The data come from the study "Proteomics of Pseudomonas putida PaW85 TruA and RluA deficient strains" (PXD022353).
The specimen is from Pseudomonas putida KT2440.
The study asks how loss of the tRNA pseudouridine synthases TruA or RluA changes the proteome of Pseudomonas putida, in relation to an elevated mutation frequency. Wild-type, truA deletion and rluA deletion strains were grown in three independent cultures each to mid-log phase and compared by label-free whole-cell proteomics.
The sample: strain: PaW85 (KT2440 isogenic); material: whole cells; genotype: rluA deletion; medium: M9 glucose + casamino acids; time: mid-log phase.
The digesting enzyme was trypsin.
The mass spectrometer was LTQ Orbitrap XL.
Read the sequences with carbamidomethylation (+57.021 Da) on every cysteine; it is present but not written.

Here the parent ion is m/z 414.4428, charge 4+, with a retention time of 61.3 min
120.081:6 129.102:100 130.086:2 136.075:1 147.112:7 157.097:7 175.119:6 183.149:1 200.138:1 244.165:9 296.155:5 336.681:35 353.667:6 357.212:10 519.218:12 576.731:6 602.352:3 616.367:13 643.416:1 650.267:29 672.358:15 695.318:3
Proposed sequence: GVAKFDSEDDMERR - 99%
Mods: none
Chemical formula: C67H107N21O26S
Precursor mass error: +0.2 ppm
Matched intensity: 64%
Backbone bonds with an ion: 7 of 13
Taxon: Pseudomonas putida
Fragment ions:
mz,ion
120.081,imm(F)
129.102,a2
157.097,b2
175.119,y1
200.138,a3
296.155,y4(2+)
353.667,y5(2+)
519.218,y8(2+)
576.731,y9(2+)
650.267,y10(2+)